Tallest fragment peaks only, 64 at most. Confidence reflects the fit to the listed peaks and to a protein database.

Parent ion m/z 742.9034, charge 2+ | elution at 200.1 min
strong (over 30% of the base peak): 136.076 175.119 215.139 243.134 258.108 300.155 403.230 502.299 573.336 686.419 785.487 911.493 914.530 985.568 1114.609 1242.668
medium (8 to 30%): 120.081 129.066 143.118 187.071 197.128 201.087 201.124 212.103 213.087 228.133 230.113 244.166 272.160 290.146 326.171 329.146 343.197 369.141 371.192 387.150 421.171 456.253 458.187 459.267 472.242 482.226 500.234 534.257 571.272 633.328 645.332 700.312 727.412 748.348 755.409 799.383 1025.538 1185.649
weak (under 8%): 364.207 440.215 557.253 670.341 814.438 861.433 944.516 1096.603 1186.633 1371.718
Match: LEGAEAEVLAVIDR (firm, 99%)
PTMs: none
Precursor error: +2.7 ppm
Backbone bonds with an ion: 13 of 13
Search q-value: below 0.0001
Residues the ladder does not order: none
Assigned peaks: y9 = 985.57; y12 = 1242.67; y7 = 785.49; y8 = 914.53; y6 = 686.42; y10 = 1114.61; a2 = 215.14; y5 = 573.34; b3 = 300.16; b2 = 243.13; y1 = 175.12; int(EGA) = 258.11; y4 = 502.30; y3 = 403.23; a4 = 343.20; b4 = 371.19; int(AE) = 201.09; y11 = 1185.65; y2 = 290.15; b5 = 500.23; a3 = 272.16; b6 = 571.27; int(GA) = 129.07; int(EGAE) = 387.15; b5-H2O = 482.23; b7 = 700.31; int(GAEA) = 329.15; b8 = 799.38; int(EG) = 187.07; a5 = 472.24; y10-H2O = 1096.60; y13 = 1371.72

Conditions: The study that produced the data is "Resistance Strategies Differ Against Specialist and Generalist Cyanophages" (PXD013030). The sample: organism: Synechococcus; treatment: cyanophage infection. The protease here was trypsin. Recorded with HCD fragmentation (instrument: Q Exactive).